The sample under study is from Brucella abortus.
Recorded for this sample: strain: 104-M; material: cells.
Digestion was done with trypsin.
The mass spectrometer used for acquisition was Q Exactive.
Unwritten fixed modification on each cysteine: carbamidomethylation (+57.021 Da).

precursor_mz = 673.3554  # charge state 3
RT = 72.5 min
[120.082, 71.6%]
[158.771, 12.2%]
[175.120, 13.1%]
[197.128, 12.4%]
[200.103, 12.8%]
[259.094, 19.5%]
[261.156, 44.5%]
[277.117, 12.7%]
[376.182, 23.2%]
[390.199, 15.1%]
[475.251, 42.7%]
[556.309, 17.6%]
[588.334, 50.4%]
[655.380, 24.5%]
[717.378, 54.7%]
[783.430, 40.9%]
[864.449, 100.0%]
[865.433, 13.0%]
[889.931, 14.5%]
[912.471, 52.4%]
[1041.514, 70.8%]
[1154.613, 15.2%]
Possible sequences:
1. KAGADIVGAEELFEIVN[+0.9840]GGK (0.99)
Chemical formula: C89H144N22O31 | Calculated mass: 2017.0368 Da | Precursor error: +3.8 ppm | Bond coverage: 11 of 19 | Protein: Large ribosomal subunit protein uL1 (rplA, Q57CP5) | Position in protein: 89-108 | Organism: Brucella abortus | Observed mass: 2017.044 Da
Explained peaks: 864.449 = y8, 120.082 = F immonium, 1041.514 = b11, 717.378 = y7, 912.471 = b10, 588.334 = y6, 261.156 = y3, 475.251 = y5, 783.430 = b9, 655.380 = b7, 376.182 = y4, 259.094 = internal EE, 556.309 = b6, 1154.613 = b12, 390.199 = internal ELF, 200.103 = internal AGA, 277.117 = internal FE